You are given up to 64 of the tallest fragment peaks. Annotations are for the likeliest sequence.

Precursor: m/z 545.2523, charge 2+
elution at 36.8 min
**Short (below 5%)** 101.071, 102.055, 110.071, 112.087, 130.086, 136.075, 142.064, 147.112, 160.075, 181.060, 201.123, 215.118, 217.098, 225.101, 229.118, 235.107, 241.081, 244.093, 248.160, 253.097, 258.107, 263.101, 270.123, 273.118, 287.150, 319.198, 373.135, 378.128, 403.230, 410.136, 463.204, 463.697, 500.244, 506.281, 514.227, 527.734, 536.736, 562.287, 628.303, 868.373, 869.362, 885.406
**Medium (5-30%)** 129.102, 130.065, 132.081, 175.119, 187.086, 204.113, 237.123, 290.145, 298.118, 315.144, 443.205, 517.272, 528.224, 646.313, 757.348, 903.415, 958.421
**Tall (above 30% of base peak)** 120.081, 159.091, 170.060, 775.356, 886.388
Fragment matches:
- 101.071: immonium Q
- 102.055: immonium E
- 112.087: immonium R-17
- 159.091: immonium W
- 175.119: y1
- 201.123: internal ID-28
- 229.118: internal ID
- 244.093: internal EN
- 258.107: internal QE
- 273.118: y2-17
- 287.150: a2
- 290.145: y2
- 298.118: b2-17
- 315.144: b2
- 373.135: internal EEN
- 403.230: y3
- 443.205: y7-18^2+
- 500.244: y4-17
- 517.272: y4
- 536.736: precursor-17^2+
- 628.303: y5-18
- 646.313: y5
- 757.348: y6-18
- 775.356: y6
- 885.406: y7-18
- 886.388: y7-17
- 903.415: y7
Candidate peptides: {"WQEENIDR": "99%"}
Mods: none
Molecular formula: C46H68N14O17
Mass error: +1.2 ppm
Share of listed intensity explained: 58%
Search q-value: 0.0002
Species: Marchantia polymorpha
Observed mass: 1088.490 Da
Residues the ladder does not order: none

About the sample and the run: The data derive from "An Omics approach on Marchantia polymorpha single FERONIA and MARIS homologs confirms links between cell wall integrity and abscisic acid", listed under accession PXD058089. The sample originates from Marchantia polymorpha. Experimental condition: run type: fraction series; material: thallus with rhizoids; pooled conditions: Tak-1, Tak-2, Mpfer-1, Mpmri-1; extract: strong cation exchange fractionation; fraction: SCX fraction 6. enzyme=trypsin. The mass spectrometer used was Q Exactive Plus, with HCD as the fragmentation method.